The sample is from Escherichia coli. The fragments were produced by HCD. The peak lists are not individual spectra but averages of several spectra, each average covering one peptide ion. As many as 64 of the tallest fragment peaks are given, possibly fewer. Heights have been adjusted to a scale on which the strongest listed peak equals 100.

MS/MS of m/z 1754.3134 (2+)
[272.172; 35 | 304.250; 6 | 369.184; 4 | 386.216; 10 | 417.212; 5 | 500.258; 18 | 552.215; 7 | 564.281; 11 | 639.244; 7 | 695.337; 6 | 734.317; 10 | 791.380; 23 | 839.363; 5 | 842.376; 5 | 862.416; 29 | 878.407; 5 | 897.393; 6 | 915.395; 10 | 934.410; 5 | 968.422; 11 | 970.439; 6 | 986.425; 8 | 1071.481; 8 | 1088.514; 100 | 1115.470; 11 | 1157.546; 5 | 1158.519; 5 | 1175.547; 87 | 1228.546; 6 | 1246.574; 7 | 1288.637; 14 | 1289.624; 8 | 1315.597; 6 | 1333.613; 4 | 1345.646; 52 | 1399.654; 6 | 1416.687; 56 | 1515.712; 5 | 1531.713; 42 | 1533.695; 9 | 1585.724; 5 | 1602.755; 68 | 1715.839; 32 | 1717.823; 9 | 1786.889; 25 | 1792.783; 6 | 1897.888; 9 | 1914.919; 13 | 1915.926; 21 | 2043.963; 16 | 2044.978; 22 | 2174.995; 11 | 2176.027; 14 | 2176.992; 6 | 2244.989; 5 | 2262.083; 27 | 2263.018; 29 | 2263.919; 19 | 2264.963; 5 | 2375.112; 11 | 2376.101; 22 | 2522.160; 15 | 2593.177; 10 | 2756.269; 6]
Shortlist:
1. FMSDASIYAFLSMEQAIADAGLSPEAYQNNPR (prob. 0.99)
Mods: none; Monoisotopic mass: 3506.6123 Da; Matched intensity: 87%; Bond coverage: 24 of 31; Organism: Escherichia coli
Peaks accounted for:
272.172	y2
369.184	y3-17
386.216	y3
500.258	y4
552.215	b5
639.244	b6
734.317	b7-18
791.380	y6
862.416	y7
897.393	b8-18
915.395	b8
968.422	b9-18
986.425	b9
1071.481	y9-17
1088.514	y9
1115.470	b10-18
1157.546	y10-18
1158.519	y10-17
1175.547	y10
1228.546	b11-18
1246.574	b11
1288.637	y11
1289.624	y11 iso1
1315.597	b12-18
1333.613	b12
1345.646	y12
1399.654	y13-17
1416.687	y13
1531.713	y14
1585.724	y15-17
1602.755	y15
1715.839	y16
1786.889	y17
1792.783	b16
1897.888	y18-17
1914.919	y18
1915.926	y18 iso1
2043.963	y19
2044.978	y19 iso1
2174.995	y20
2176.027	y20 iso1
2244.989	y21-17
2262.083	y21
2375.112	y22
2376.101	y22 iso1
2522.160	y23
2593.177	y24
2756.269	y25